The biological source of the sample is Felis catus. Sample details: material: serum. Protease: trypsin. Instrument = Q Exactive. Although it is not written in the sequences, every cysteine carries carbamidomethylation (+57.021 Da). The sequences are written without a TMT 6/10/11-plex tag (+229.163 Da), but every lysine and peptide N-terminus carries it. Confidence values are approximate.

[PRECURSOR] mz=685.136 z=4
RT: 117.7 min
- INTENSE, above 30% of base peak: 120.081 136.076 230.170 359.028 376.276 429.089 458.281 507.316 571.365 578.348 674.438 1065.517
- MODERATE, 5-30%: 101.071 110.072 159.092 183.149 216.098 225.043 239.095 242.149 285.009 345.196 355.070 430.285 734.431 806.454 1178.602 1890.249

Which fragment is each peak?
ion	m/z
y1	376.276
y2	507.316
b3	571.365
Imm-Y	136.076
whole tag	230.170
b7	1065.517
y3	578.348
b2	458.281
internal QS	216.098
b4	734.431
a2	430.285
b8	1178.602
y5	806.454
internal LQ	242.149
b1	345.196
Imm-Q	101.071

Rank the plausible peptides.
1) DIIYSEDLQSQLAILDIAMK [99%]

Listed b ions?
b1, b2, b3, b4, b7 and b8.

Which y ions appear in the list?
y1, y2, y3 and y5.

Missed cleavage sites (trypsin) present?
Missed cleavages: none.

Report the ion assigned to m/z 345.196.
The ion b1 gives the peak at m/z 345.196; it corresponds to the first residue (D), charge 1+.